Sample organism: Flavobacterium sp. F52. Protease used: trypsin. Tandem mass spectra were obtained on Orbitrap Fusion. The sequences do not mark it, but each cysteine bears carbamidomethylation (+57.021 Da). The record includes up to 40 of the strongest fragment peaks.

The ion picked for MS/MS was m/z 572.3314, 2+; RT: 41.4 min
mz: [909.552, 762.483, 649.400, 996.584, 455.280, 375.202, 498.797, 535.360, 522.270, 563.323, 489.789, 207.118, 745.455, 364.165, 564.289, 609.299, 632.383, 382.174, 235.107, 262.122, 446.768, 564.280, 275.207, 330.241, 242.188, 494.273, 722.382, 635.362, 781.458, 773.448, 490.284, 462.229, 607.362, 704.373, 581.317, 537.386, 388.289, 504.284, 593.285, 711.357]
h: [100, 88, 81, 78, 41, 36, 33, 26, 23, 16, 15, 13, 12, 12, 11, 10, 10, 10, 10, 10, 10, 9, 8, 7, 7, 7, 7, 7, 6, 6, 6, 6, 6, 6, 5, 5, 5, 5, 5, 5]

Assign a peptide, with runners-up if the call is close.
{"FSFLNFLKK": "secure, 99%"}

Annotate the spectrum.
y7 at 909.552, y6 at 762.483, y5 at 649.400, y8 at 996.584, y7++ at 455.280, int(FLN) at 375.202, y8++ at 498.797, y4 at 535.360, int(FLNF) at 522.270, precursor-H2O++ at 563.323, y8-H2O++ at 489.789, y6-NH3 at 745.455, b3-H2O at 364.165, b5 at 609.299, b3 at 382.174, b2 at 235.107, y7-NH3++ at 446.768, y2 at 275.207, int(LK) at 242.188, y8-NH3++ at 490.284, int(SFLN) at 462.229, y3 at 388.289

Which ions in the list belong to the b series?
b2, b3 and b5.

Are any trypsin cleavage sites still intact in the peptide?
Cleavage was missed after K8, for a total of 1.

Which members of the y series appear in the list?
y2, y3, y4, y5, y6, y7 and y8.